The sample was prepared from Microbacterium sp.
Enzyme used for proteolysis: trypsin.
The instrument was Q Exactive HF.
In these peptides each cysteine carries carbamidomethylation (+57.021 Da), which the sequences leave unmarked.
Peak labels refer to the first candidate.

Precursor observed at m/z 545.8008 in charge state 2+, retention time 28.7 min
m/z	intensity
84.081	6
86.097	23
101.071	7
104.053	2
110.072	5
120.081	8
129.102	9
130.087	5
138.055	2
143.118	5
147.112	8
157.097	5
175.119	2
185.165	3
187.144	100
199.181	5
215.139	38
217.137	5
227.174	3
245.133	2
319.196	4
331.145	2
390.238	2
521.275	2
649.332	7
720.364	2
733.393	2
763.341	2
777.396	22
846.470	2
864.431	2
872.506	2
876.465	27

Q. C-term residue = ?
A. K = lysine.

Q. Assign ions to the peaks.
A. 84.081 immonium K-NH3; 86.097 immonium L/I; 104.053 immonium M; 129.102 y1-H2O; 130.087 y1-NH3; 147.112 y1; 157.097 internal-VG; 187.144 a2; 215.139 b2; 319.196 y3; 331.145 internal-AGAM; 390.238 y4; 521.275 y5; 649.332 y7; 720.364 y8; 777.396 y9; 876.465 y10

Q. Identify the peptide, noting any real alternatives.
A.
- TIVGAGAMAATK	very high